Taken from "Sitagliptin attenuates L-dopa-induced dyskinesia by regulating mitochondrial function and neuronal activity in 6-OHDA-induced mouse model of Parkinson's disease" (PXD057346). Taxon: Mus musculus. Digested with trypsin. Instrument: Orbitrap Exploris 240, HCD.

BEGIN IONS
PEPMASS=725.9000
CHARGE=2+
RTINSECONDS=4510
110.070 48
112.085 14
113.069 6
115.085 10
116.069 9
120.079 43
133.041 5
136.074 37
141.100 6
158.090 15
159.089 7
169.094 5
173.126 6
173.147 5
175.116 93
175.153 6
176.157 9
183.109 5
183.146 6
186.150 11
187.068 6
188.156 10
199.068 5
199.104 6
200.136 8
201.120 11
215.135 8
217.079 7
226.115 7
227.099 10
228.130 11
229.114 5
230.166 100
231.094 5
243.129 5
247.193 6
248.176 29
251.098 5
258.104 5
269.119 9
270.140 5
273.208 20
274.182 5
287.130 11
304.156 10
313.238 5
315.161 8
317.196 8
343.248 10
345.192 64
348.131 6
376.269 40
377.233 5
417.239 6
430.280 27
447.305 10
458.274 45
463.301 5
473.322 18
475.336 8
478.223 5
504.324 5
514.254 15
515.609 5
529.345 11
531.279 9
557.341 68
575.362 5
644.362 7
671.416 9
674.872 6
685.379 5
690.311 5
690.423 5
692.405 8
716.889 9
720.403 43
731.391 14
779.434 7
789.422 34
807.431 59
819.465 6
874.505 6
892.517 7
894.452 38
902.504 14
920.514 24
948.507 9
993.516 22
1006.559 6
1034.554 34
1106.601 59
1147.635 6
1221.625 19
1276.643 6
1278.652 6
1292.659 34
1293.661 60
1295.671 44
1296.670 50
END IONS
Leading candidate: [+229.1629]-DLVYSLNLER (confidence 99%)
Modifications: a TMT 6/10/11-plex tag on the N-terminus
Formula: C62[13C]4H108N15[15N]O20
Calculated monoisotopic mass: 1449.8030 Da
Matched intensity: 59%
Protein match: Semaphorin-3E (Sema3e, P70275)
Observed mass: 1449.785 Da
Fragment matches:
112.09	imm R-NH3
136.07	imm Y
158.09	y1-NH3+
173.13	internal-SL-CO
175.12	y1+
183.11	internal-SL-H2O
200.14	internal-LN-CO
201.12	internal-SL
215.14	internal-LE-CO
228.13	internal-LN
230.17	intact tag
243.13	internal-LE
251.10	internal-YS
287.13	y2-NH3+
304.16	y2+
315.16	internal-SLN
317.20	a1+
345.19	b1+
417.24	y3+
430.28	a2+
458.27	b2+
478.22	internal-YSLN
514.25	y4-NH3+
529.35	a3+
531.28	y4+
557.34	b3+
644.36	y5+
692.41	a4+
716.89	parent-H2O++
720.40	b4+
731.39	y6+
779.43	a5+
789.42	b5-H2O+
807.43	b5+
892.52	a6+
894.45	y7+
902.50	b6-H2O+
920.51	b6+
993.52	y8+
1006.56	a7+
1034.55	b7+
1106.60	y9+
1147.64	b8+